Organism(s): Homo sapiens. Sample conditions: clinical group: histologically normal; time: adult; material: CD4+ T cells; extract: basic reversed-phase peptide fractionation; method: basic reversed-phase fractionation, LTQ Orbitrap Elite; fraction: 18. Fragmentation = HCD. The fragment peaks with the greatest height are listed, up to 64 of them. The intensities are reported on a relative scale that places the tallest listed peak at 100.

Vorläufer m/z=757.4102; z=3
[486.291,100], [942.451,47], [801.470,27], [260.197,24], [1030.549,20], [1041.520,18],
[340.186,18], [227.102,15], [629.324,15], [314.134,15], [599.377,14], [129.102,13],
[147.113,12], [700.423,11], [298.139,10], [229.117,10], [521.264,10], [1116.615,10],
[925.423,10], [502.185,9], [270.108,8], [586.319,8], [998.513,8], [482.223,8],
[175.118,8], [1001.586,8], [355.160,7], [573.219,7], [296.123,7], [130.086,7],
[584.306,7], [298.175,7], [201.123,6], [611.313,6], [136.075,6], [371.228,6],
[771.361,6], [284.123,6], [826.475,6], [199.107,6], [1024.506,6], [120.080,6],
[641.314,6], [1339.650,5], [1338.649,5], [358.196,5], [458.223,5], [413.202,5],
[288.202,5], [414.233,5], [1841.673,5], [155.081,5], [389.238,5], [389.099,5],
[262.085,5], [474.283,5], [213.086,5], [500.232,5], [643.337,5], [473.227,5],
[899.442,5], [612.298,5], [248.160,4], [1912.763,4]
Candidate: (carb)-KLEGSAPTDVLDSLTTIPELK
Reliability: very high
Mods: carbamylation on the N-terminus | Bonds covered: 13 of 20 | Source protein: Fermitin family homolog 3 (FERMT3, Q86UX7) | Residues: 333-353 | Species: Homo sapiens | Neutral mass: 2269.209 Da
Annotation:
- 129.10: y1-H2O
- 130.09: y1-NH3
- 147.11: y1
- 199.11: b3-NH3^2+
- 201.12: SL internal
- 227.10: PE internal
- 229.12: LD internal
- 260.20: y2
- 296.12: PTD-H2O internal
- 314.13: PTD internal
- 340.19: IPE internal
- 371.23: y3-H2O
- 389.24: y3
- 413.20: PTDV internal
- 414.23: b3
- 486.29: y4
- 521.26: b10^2+
- 599.38: y5
- 611.31: b6-H2O
- 612.30: b6-NH3
- 629.32: b6
- 641.31: PTDVLD internal
- 700.42: y6
- 801.47: y7
- 925.42: b9-NH3
- 942.45: b9
- 1001.59: y9
- 1041.52: b10
- 1116.62: y10
- 1338.65: b13-H2O
- 1339.65: b13-H2O iso1